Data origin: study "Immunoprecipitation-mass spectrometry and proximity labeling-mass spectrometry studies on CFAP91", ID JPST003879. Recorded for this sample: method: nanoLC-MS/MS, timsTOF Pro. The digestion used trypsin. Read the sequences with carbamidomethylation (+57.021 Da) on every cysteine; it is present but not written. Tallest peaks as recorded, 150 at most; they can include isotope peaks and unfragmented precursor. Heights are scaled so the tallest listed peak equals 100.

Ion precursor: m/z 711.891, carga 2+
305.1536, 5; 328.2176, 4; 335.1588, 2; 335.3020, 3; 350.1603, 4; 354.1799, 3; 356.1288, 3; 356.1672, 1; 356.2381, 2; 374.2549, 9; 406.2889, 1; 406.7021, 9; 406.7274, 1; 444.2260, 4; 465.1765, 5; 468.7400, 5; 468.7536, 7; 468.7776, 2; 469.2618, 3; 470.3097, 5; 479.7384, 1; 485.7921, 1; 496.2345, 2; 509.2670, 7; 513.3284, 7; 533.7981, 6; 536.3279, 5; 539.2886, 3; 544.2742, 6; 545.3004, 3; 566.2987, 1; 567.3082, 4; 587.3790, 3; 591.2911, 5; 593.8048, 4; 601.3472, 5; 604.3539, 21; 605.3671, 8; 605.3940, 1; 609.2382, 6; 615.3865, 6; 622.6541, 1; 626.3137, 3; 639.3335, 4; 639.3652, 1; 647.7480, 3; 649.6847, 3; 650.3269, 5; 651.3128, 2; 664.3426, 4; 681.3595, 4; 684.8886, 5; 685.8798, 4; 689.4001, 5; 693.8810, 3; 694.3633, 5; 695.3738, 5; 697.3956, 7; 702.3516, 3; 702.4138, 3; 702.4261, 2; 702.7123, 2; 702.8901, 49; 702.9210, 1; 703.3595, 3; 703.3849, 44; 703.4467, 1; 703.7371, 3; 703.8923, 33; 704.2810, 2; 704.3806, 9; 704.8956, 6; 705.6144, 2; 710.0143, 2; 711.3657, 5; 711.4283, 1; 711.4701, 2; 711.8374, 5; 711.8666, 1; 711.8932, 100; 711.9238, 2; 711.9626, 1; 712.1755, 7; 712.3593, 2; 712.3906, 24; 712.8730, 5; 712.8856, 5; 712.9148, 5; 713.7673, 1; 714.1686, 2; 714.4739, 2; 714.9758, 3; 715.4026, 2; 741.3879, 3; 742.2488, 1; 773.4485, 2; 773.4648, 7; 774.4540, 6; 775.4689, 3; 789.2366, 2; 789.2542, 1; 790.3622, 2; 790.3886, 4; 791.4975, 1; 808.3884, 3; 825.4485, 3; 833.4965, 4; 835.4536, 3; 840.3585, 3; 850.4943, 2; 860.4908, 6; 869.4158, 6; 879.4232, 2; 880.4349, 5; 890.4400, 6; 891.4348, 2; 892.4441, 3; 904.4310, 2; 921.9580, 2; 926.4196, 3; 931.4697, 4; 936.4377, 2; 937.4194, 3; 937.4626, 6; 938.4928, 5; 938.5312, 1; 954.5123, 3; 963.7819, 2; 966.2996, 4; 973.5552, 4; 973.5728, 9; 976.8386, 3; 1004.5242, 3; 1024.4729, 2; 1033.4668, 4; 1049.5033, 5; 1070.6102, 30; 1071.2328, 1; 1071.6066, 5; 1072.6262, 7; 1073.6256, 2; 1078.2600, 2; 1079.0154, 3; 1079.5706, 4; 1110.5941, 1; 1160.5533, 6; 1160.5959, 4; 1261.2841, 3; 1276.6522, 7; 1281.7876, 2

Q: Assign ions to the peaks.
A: y5 (615.3865), y6 +S (702.4138), y7 +A (773.4485), y8 +S (860.4908), y9 +L (973.5728), y10 +P (1070.6102), y11^2 +H (604.3539), b6 (650.3269), b8 +AS (808.3884), b9 +Q (936.4377), b12 +IQV (1276.6522), y12-NH3^2 (639.3335), b8-H2O (790.3886), b11-NH3 (1160.5533), precursor-H2O^2 (702.8901), precursor^2 (711.8932), y10 13C (1071.6066)

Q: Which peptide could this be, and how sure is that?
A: QSHPLSASQIQVK - firm

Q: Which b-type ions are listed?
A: b6, b8, b9 and b12.

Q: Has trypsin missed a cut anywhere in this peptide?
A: Missed sites: 0.

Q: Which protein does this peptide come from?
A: Spectrin alpha chain, non-erythrocytic 1 (Sptan1, P16546), residues 323 to 335.

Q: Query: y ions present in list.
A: y5, y6, y7, y8, y9, y10 and y11.